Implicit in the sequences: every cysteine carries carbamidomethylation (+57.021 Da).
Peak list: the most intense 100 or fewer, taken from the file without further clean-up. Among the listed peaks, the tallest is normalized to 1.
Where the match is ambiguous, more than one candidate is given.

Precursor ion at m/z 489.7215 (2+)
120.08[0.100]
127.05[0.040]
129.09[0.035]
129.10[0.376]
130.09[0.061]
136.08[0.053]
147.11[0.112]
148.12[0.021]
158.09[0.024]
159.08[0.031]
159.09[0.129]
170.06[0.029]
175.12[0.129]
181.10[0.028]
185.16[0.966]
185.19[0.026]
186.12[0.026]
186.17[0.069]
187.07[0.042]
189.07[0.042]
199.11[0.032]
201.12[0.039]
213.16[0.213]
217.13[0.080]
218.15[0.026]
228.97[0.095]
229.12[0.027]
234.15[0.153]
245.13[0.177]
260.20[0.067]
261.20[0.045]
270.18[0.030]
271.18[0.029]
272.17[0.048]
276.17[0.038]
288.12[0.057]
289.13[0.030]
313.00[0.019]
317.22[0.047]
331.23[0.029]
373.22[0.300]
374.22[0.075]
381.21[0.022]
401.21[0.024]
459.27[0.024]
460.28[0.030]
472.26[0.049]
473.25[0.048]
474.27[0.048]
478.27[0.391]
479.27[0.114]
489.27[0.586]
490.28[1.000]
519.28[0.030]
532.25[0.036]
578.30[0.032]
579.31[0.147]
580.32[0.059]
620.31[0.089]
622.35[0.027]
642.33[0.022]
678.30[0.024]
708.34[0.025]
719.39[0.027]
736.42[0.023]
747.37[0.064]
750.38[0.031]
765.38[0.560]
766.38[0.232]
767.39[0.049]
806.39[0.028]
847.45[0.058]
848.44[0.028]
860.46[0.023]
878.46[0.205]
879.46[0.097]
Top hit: GDWCELAK, probability 90%
Modified residues: only the fixed ones
Molecular formula: C42H63N11O14S
Intensity explained: 11%
Cleavages seen: 6 of 7
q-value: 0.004
Order not fixed by the main ion series: G1-D2
Peaks accounted for: y1-H2O (129.10), y1-NH3 (130.09), y1 (147.11), y1 M+1 (148.12), imm W (159.09), y2-NH3 (201.12), y2 (218.15), y3 (331.23), y4 (460.28), y5 (620.31), y6 (806.39)

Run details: Conditions of this sample: organism: Metallosphaera javensis and Candidatus Micrarchaeota ARM-1; material: whole cells; treatment: co-culture with symbiont ARM-1. Digestion protease: trypsin. Acquired on Orbitrap Exploris 480 with HCD.